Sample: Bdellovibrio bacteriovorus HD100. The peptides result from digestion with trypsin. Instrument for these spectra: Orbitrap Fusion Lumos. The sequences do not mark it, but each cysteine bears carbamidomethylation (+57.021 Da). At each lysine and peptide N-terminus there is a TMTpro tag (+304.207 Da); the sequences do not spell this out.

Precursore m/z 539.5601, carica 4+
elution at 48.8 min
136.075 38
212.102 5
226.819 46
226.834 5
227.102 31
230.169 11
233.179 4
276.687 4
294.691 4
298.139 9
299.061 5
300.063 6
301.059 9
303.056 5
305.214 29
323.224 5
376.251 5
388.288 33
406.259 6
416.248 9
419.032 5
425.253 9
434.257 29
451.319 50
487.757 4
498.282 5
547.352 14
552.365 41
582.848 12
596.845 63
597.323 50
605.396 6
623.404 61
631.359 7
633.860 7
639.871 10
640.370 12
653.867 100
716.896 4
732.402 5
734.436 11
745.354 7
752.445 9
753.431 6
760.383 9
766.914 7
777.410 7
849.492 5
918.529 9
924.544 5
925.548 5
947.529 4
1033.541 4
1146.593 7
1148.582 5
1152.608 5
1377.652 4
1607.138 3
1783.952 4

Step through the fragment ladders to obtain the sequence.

Converting the precursor at m/z 539.5601 (4+) to neutral mass gives 2154.211 Da.

y-ion ladder, read starting at the C-terminus, from H2O plus a proton (19.018):
y1 451.319: +432.301 = K(+304.21)
y2 552.365: +101.046 = T
y3 623.404: +71.039 = A
y4 752.445: +129.041 = E
y5 849.492: +97.047 = P
From the last y ion up to MH+: 1305.73 = a gap of unknown composition

Start at 1.007 (a proton) and follow the b series from the N-terminus:
b1 434.257: +433.250 = E with the terminal +304.21
b2 597.323: +163.066 = Y
b3 760.383: +163.060 = Y

The complement of y 849.492 lies 546.35 from b 760.383: a gap that fits K(+304.21) + N (order open)

From these steps alone: EYY(546.35 Da)PEATK.

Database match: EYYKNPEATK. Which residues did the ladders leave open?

- K[+304.2071]N: calculated 546.345, observed 546.35
Its calculated mass is 2154.214 Da, and the precursor gives 2154.211.

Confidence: high
Fragment annotation:
immonium Y	136.08
internal NP	212.10
internal PE	227.10
y2²⁺	276.69
internal PEA	298.14
intact tag	305.21
a1	406.26
y5-H2O²⁺	416.25
y5²⁺	425.25
b1	434.26
y1	451.32
internal KN	547.35
y2	552.37
b4²⁺	596.85
b2	597.32
y3-H2O	605.40
y3	623.40
b5²⁺	653.87
y4-H2O	734.44
y4	752.45
b3	760.38
b7²⁺	766.91
y5	849.49